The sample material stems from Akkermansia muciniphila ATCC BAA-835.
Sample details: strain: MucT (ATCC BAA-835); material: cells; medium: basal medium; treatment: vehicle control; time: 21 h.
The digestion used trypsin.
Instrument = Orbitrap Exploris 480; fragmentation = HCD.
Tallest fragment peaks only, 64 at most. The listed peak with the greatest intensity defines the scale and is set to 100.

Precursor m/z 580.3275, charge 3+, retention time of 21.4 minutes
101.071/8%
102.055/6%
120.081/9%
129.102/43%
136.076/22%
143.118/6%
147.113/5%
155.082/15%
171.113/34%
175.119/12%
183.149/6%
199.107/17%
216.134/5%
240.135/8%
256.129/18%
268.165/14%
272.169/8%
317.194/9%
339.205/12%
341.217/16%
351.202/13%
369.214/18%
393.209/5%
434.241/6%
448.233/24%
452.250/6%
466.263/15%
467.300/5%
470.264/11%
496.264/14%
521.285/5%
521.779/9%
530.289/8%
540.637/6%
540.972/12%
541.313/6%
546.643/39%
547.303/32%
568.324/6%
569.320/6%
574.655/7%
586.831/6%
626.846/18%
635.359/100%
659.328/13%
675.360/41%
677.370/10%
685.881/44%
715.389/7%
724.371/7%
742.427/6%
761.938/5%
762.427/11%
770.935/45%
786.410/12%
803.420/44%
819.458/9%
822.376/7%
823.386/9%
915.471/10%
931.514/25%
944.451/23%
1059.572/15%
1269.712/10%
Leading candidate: TPGLTPLQKQQVMAAR [99%]
Mods: none | Formula: C75H131N23O22S | Taxon: Akkermansia muciniphila | Observed mass: 1737.961 Da
What each peak is: 635.359 -> y11^2, 770.935 -> y14^2, 803.420 -> y7, 685.881 -> y12^2, 675.360 -> y6, 546.643 -> y15^3, 171.113 -> a2, 547.303 -> y5, 931.514 -> y8, 448.233 -> y4, 256.129 -> b3, 369.214 -> b4, 626.846 -> y11-17^2, 199.107 -> b2, 341.217 -> a4, 466.263 -> y8^2, 1059.572 -> y9, 155.082 -> internal PG, 268.165 -> internal PGL, 351.202 -> b4-18, 339.205 -> internal PLQ, 175.119 -> y1, 762.427 -> y14-17^2, 470.264 -> b5, 1269.712 -> y11, 677.370 -> y12-17^2, 317.194 -> y3, 819.458 -> y15^2, 521.779 -> y9-17^2, 101.071 -> Imm-Q, 530.289 -> y9^2, 574.655 -> parent-17^3, 452.250 -> b5-18, 586.831 -> y10^2, 742.427 -> y13^2, 467.300 -> internal PLQK